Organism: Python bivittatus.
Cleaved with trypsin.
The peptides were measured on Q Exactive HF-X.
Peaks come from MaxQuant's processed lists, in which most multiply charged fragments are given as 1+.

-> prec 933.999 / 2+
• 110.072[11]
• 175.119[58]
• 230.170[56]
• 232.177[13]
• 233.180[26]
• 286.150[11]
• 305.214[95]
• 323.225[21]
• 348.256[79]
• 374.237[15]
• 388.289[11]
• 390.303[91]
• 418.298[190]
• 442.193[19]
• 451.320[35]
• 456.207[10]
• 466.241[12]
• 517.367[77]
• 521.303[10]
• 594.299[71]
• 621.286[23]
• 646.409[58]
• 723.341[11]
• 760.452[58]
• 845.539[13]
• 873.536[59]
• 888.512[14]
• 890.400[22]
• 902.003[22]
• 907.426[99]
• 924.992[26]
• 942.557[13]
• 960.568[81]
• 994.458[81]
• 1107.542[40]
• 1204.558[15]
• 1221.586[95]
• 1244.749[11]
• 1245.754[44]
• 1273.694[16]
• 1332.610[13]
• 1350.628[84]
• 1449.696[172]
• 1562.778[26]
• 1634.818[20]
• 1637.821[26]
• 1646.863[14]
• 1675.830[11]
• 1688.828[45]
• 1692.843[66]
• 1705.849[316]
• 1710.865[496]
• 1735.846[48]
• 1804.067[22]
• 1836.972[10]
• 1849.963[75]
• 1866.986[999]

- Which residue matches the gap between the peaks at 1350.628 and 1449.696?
  With a residue mass of 99.068, valine (V) matches the gap of 99.068.

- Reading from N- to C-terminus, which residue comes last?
  Arginine, i.e. R.

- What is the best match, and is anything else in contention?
  [TMTpro]-IVENLSPSEQYQR
Conf.: very strong

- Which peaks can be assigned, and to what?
    175.119 y1
  286.150 y2-NH3
  305.214 whole tag
  390.303 a1
  418.298 b1
  442.193 int(PSEQ)
  466.241 y3
  517.367 b2
  594.299 y4
  646.409 b3
  723.341 y5
  760.452 b4
  845.539 a5
  873.536 b5
  890.400 y7-NH3
  907.426 y7
  924.992 precursor-H2O++
  942.557 b6-H2O
  960.568 b6
  994.458 y8
  1107.542 y9
  1204.558 y10-NH3
  1221.586 y10
  1273.694 b9
  1332.610 y11-H2O
  1350.628 y11
  1449.696 y12
  1866.986 precursor

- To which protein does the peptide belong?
  Chloride channel CLIC-like protein 1 (CLCC1, A0A9F2R2P2), residues 583 to 595.

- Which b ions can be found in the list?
  b1, b2, b3, b4, b5, b6 and b9.

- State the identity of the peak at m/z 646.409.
  The peak at m/z 646.409 belongs to b3, i.e. the first 3 residues (IVE), charge 1+.